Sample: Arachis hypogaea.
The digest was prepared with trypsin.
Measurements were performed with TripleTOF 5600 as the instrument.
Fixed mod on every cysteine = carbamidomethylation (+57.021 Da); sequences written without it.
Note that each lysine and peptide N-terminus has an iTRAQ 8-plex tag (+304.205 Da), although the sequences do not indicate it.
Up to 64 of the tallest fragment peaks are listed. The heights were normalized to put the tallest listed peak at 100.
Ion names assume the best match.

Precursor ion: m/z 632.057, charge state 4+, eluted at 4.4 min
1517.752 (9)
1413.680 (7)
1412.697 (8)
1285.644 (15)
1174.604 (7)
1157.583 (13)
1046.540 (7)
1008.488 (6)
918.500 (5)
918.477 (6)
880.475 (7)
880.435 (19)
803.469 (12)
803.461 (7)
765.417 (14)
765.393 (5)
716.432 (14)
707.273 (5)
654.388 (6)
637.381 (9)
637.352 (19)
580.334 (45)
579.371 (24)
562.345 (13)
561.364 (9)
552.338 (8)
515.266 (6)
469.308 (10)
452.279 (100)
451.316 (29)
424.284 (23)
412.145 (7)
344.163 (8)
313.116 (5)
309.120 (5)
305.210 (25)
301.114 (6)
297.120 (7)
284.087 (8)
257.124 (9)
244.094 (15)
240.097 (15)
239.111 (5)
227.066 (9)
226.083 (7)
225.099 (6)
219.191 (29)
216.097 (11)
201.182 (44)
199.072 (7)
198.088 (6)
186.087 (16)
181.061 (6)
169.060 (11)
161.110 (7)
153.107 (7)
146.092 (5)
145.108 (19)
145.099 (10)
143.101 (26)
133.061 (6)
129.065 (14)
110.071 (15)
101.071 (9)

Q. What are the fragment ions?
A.
451.316 → y1 +K
579.371 → y2 +Q
716.432 → y3 +H
803.469 → y4 +S
918.500 → y5 +D
1046.540 → y6 +Q
1174.604 → y7 +Q
1517.752 → y10 +SQQ
452.279 → b1 +F
580.334 → b2 +Q
637.352 → b3 +G
765.417 → b4 +Q
880.435 → b5 +D
1008.488 → b6 +Q
561.364 → y2-18
562.345 → y2-17
515.266 → y6-17(2+)
1157.583 → y7-17
1285.644 → y8-17
1412.697 → y9-18
1413.680 → y9-17
424.284 → a1
552.338 → a2
186.087 → int(QG)
198.088 → int(QS-18)
216.097 → int(QS)
225.099 → int(SH)
257.124 → int(QQ)
301.114 → int(GQD)
101.071 → Q immonium
110.071 → H immonium
305.210 → intact tag

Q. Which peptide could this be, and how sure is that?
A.
#1 FQGQDQSQQQQDSHQK (near certain)

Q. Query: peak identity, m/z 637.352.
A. It is b3 at m/z 637.352: the first 3 residues (FQG), charge 1+.

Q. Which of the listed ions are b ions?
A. b1, b2, b3, b4, b5 and b6.

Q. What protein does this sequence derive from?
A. Cupin type-1 domain-containing protein (Ahy_B06g081740, A0A444YLX0), residues 166 to 181; number of other genes with the same peptide: 5.

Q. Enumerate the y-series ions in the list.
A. y1, y2, y3, y4, y5, y6, y7 and y10.